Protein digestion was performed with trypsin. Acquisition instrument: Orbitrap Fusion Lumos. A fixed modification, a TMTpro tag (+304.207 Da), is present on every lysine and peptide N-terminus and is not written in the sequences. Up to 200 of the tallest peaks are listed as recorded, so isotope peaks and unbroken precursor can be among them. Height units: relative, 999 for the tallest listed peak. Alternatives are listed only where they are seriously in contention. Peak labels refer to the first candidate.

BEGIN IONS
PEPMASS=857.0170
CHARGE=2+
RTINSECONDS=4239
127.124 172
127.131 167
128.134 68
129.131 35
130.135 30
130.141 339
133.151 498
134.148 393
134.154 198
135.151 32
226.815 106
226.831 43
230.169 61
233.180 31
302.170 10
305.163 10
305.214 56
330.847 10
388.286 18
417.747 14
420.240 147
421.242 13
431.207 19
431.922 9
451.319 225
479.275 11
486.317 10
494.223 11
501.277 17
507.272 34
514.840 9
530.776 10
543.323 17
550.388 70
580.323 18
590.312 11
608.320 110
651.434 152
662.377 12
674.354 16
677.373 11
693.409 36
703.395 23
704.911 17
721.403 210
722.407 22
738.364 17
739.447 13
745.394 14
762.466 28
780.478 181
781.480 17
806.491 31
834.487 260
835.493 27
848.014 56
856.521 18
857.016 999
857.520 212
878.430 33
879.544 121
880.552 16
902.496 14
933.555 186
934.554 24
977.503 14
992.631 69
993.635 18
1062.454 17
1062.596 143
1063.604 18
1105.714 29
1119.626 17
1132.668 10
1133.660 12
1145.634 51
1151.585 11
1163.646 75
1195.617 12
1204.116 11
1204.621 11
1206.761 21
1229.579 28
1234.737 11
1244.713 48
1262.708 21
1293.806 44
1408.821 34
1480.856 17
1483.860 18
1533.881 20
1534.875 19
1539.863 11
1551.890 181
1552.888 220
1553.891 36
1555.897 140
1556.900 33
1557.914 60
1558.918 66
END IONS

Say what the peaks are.
- 857.016: parent^2+
- 133.151: tag reporter
- 134.148: tag reporter
- 130.141: tag reporter
- 834.487: b5
- 451.319: y1
- 857.520: parent^2+ isotope
- 721.403: b4
- 134.154: tag reporter
- 933.555: b6
- 780.478: y4
- 127.124: tag reporter
- 127.131: tag reporter
- 651.434: y3
- 420.240: b1
- 1062.596: b7
- 879.544: y5
- 608.320: b3
- 1163.646: b8
- 550.388: y2
- 992.631: y6
- 128.134: tag reporter
- 305.214: tag ion
- 848.014: parent-H2O^2+
- 1145.634: b8-H2O
- 1244.713: b9-H2O
- 693.409: a4
- 129.131: tag reporter
- 507.272: b2
- 135.151: tag reporter
- 806.491: a5
- 130.135: tag reporter
- 1105.714: y7
- 762.466: y4-H2O
- 835.493: b5 isotope
- 934.554: b6 isotope
- 703.395: b4-H2O
- 722.407: b4 isotope
- 1262.708: b9
- 1206.761: y8
- 993.635: y6 isotope
- 580.323: a3
- 1063.604: b7 isotope
- 781.480: y4 isotope
- 880.552: y5 isotope
- 421.242: b1 isotope
- 479.275: a2
- 590.312: b3-H2O
- 302.170: internal STL

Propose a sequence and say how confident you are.
DSTLLVETVK 0.99

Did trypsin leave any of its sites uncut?
There are none.

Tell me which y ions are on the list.
y1, y2, y3, y4, y5, y6, y7 and y8.